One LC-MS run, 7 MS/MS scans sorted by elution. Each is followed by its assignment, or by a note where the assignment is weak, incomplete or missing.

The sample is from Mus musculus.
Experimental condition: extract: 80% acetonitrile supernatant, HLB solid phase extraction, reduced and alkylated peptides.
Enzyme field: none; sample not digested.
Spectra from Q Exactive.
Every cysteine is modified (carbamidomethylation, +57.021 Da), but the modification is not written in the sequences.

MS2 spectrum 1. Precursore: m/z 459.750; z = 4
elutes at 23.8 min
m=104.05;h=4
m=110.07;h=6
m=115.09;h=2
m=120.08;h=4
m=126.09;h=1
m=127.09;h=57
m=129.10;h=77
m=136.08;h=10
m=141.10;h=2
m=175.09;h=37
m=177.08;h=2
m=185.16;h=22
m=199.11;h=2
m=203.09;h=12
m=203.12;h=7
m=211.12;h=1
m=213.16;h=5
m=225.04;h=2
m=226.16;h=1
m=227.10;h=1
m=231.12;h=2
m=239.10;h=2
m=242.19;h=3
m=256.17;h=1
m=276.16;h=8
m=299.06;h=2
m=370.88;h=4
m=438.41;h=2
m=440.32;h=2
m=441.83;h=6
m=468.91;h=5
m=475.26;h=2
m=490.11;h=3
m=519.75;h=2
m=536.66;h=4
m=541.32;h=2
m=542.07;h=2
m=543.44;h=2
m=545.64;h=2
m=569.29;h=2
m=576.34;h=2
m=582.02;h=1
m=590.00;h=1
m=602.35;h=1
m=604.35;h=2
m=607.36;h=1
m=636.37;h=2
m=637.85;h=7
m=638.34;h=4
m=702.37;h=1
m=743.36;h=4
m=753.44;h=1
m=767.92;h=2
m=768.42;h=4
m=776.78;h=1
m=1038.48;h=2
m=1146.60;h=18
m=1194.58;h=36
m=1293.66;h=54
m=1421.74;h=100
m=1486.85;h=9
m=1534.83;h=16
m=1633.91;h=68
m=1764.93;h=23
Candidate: AMVIKVGVASHKDSHKE (confident)
Fragment ions: 1421.74 [y13], 1633.91 [y15], 1293.66 [y12], 175.09 [a2], 1194.58 [y11], 1764.93 [y16], 185.16 [VI-CO internal], 1534.83 [y14], 203.09 [b2], 276.16 [y2], 203.12 [MV-CO internal], 110.07 [imm H], 213.16 [VI internal], 104.05 [imm M], 743.36 [y6], 242.19 [IK internal], 519.75 [y9^2], 231.12 [MV internal], 569.29 [y10^2], 475.26 [b14^3], 440.32 [VIKV internal], 767.92 [y14^2], 1038.48 [y9], 702.37 [y13-H2O^2], 256.17 [VGV internal], 602.35 [b12-H2O^2]

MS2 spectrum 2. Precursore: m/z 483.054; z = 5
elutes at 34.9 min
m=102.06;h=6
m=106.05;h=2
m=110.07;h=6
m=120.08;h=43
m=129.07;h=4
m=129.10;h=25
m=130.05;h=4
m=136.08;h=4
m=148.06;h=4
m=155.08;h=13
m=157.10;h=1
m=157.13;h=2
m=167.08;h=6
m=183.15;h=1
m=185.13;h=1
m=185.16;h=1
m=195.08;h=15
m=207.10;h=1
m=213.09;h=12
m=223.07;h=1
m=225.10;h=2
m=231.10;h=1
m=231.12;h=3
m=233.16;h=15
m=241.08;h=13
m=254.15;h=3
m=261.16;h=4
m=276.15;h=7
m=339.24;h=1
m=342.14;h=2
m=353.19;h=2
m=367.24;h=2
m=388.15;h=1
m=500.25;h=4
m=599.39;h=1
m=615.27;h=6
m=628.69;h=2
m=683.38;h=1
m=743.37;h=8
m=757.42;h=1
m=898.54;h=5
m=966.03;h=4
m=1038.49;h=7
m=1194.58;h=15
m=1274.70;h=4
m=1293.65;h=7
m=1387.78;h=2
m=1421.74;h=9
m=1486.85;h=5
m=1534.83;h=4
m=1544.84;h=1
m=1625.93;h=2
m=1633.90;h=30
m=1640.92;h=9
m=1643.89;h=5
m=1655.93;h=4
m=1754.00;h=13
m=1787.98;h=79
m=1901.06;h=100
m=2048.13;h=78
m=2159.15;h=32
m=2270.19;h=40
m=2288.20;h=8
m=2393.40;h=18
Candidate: TTAKATLTQMLNVIFTRMENQ (possible); alternatively M(+15.99)RRQKSIDSRIFLSGITEEE (unlikely)
Different peptides fit this precursor.
Fragment ions for the first candidate: 120.08 [imm F], 1633.90 [b15], 1038.49 [y8], 102.06 [imm E], 1486.85 [b14], 129.07 [y1-H2O], 1274.70 [b12], 130.05 [y1-NH3]

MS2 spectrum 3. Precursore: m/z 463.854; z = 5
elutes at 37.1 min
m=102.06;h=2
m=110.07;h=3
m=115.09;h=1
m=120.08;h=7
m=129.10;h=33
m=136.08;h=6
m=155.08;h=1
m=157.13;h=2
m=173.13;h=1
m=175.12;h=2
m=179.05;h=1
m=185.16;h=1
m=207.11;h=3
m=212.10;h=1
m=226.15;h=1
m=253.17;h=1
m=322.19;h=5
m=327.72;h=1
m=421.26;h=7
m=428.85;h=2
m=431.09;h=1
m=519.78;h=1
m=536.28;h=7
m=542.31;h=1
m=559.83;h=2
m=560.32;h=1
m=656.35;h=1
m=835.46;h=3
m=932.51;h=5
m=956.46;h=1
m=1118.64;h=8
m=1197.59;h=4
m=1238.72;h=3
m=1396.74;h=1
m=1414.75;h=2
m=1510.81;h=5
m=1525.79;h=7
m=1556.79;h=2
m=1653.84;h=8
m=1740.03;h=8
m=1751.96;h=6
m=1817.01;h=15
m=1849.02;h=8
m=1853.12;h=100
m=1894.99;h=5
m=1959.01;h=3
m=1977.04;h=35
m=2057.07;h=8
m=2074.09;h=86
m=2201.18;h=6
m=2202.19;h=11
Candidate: (+42.01)-AKPCGVRLSGEARKQVDVFR (probable)
Fragment ions: 2074.09 [y18], 1977.04 [y17], 1817.01 [y16], 2202.19 [y19], 1118.64 [y9], 2057.07 [y18-NH3], 120.08 [imm F], 536.28 [y4], 421.26 [y3], 1894.99 [b17], 322.19 [y2], 1197.59 [b11], 175.12 [y1], 559.83 [y9^2], 102.06 [imm E], 226.15 [KP internal]

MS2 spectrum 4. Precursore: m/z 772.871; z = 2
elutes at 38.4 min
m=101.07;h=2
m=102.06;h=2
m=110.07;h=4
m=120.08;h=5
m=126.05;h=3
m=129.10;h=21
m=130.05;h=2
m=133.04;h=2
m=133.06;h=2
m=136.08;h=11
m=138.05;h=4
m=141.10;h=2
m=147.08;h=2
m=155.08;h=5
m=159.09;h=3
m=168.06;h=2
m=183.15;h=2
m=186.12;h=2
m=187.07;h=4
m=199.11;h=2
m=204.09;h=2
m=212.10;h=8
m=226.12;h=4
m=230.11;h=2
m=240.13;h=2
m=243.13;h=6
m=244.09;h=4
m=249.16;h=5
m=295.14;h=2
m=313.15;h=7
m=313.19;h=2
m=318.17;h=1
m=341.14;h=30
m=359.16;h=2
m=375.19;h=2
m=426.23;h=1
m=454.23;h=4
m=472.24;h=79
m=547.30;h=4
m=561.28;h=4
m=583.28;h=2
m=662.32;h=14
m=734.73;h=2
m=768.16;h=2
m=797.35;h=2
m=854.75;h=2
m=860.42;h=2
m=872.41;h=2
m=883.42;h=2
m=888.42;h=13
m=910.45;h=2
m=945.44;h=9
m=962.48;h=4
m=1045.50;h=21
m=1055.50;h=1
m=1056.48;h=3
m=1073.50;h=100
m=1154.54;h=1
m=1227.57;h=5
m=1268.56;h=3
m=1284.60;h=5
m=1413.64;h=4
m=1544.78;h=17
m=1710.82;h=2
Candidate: YLNRDPEGQPGGEL (confident)
Fragment ions: 1073.50 [b9], 472.24 [y5], 341.14 [PGGE internal], 1045.50 [a9], 662.32 [b5], 888.42 [b7], 136.08 [imm Y], 945.44 [b8], 212.10 [PGG internal], 243.13 [y2-H2O], 155.08 [PG internal], 1284.60 [b12], 249.16 [a2], 1227.57 [b11], 244.09 [GGE internal], 187.07 [EG internal], 454.23 [y5-H2O], 1413.64 [b13], 226.12 [QP internal], 547.30 [b4], 1056.48 [b9-NH3], 101.07 [imm Q], 860.42 [a7], 102.06 [imm E], 375.19 [y4], 1154.54 [y11], 318.17 [y3]

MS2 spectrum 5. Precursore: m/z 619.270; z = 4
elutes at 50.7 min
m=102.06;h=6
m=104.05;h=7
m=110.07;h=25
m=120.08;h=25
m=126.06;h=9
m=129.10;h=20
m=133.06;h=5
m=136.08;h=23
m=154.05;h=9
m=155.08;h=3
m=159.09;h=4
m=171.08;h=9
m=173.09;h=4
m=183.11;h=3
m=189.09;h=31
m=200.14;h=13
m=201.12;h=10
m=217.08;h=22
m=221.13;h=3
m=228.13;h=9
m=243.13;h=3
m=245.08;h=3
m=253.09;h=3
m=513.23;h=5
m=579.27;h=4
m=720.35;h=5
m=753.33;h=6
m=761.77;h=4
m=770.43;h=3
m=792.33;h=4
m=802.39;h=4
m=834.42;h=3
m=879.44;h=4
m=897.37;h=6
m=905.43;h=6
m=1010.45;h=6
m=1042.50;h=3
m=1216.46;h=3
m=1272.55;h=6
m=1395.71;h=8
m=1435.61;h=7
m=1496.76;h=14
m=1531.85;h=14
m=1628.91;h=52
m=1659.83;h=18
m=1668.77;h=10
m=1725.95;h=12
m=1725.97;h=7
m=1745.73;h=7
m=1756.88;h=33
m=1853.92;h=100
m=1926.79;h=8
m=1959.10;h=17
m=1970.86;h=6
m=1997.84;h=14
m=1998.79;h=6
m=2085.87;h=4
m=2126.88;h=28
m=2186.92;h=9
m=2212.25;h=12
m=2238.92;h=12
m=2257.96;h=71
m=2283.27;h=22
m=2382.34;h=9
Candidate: SEATDYGRQLHDDYFYHDEL (probable)
Fragment ions: 2257.96 [y18], 189.09 [a2], 120.08 [imm F], 110.07 [imm H], 136.08 [imm Y], 217.08 [b2], 2186.92 [y17], 1970.86 [y15], 102.06 [imm E], 753.33 [y18^3], 513.23 [y4], 2085.87 [y16], 243.13 [y2-H2O], 1216.46 [y9]

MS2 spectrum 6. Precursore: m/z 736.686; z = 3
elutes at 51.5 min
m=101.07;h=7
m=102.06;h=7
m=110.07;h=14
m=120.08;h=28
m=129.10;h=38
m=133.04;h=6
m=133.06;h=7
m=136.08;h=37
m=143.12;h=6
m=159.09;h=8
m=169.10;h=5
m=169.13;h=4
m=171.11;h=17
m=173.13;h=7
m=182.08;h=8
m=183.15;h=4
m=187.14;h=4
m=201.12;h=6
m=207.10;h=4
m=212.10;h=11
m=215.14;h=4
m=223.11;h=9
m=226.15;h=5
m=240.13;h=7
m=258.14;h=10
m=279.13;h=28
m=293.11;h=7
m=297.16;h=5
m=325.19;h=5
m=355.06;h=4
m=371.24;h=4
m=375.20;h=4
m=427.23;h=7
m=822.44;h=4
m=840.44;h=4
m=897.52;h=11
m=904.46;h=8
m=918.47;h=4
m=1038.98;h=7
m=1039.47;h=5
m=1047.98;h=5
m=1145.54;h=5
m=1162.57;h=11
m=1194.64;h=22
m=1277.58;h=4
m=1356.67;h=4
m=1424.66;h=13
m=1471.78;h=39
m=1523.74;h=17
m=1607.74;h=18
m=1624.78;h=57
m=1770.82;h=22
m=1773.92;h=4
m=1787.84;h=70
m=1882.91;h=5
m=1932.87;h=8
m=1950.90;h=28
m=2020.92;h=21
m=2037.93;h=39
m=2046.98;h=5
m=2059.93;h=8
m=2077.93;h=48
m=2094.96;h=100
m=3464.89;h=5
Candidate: IGSYYTVFDRDNNRVGFAN (confident)
Fragment ions: 2094.96 [y18], 1787.84 [y15], 1624.78 [y14], 2077.93 [y18-NH3], 2037.93 [y17], 136.08 [imm Y], 1950.90 [y16], 120.08 [imm F], 1770.82 [y15-NH3], 2020.92 [y17-NH3], 1607.74 [y14-NH3], 1523.74 [y13], 171.11 [b2], 1424.66 [y12], 1162.57 [y10], 258.14 [b3], 173.13 [TV-CO internal], 1038.98 [y18-H2O^2], 240.13 [b3-H2O], 133.06 [y1], 143.12 [a2], 201.12 [TV internal], 1039.47 [y18-NH3^2], 1047.98 [y18^2], 1145.54 [y10-NH3], 375.20 [VGFA internal], 1277.58 [y11]

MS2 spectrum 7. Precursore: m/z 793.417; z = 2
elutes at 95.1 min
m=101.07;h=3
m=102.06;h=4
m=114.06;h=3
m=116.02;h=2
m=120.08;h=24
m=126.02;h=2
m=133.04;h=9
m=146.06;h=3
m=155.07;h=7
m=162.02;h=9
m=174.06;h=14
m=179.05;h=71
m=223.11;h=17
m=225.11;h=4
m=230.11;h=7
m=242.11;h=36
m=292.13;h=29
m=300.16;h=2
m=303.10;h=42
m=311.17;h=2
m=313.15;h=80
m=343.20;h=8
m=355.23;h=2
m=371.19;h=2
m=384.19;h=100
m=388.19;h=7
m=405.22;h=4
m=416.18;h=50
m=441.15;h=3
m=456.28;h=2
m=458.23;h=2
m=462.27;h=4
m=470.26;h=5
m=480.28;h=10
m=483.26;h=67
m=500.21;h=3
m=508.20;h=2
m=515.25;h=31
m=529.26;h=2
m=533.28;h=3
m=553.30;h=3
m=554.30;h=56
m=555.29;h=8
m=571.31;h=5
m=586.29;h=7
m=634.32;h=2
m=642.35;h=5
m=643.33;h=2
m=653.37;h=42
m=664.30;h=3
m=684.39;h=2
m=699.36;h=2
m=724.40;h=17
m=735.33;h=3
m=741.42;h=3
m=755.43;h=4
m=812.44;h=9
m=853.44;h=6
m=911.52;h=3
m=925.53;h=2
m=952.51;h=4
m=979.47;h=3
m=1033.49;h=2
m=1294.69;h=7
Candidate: (+42.01)-AQAAVAVAEVTQLLC (confident)
Fragment ions: 384.19 [b4], 313.15 [b3], 179.05 [y1], 483.26 [b5], 554.30 [b6], 653.37 [b7], 242.11 [b2], 292.13 [y2], 724.40 [b8], 133.04 [imm C(cam)], 343.20 [TQL internal], 1294.69 [b13], 230.11 [TQ internal], 853.44 [b9], 952.51 [b10], 102.06 [imm E], 405.22 [y3], 114.06 [b1], 101.07 [imm Q], 533.28 [y4], 355.23 [QLL internal], 300.16 [VAE internal], 371.19 [AVAE internal], 456.28 [TQLL internal], 634.32 [y5], 458.23 [EVTQ internal]